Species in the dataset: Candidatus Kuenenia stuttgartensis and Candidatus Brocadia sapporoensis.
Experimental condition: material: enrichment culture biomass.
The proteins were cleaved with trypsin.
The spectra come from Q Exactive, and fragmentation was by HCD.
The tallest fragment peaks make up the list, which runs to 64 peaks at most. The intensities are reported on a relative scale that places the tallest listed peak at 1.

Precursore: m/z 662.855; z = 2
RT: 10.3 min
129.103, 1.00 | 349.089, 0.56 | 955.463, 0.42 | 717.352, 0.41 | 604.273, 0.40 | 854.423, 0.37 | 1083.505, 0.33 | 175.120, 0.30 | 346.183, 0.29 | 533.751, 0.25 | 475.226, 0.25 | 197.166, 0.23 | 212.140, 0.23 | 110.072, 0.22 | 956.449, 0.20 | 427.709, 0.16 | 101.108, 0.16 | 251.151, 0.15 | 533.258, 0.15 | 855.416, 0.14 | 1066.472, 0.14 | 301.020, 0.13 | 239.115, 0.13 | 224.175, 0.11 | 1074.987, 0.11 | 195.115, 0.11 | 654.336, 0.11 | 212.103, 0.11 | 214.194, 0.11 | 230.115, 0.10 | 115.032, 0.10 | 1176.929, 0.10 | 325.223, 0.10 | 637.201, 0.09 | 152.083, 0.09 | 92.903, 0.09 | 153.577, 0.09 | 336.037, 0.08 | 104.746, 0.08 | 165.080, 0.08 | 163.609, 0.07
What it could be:
1) KIQTHIEEGNR: 0.99
Modified residues: none; Chemical formula: C55H93N19O19; Monoisotopic mass: 1323.6895 Da; Matched intensity: 56%; Bond coverage: 8 of 10; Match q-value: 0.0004; Stretches of unproven order: K1-I2, G9-N10
Peak annotations: 175.120 [y1], 346.183 [y3], 475.226 [y4], 604.273 [y5], 717.352 [y6], 854.423 [y7], 427.709 [y7++], 955.463 [y8], 1083.505 [y9], 1066.472 [y9-NH3], 533.258 [y9-H2O++], 533.751 [y9-NH3++], 224.175 [b2-H2O], 101.108 [a1], 214.194 [a2], 654.336 [prec-NH3++], 212.103 [internal QT-H2O], 230.115 [internal QT], 239.115 [internal TH], 251.151 [internal HI], 110.072 [Imm-H]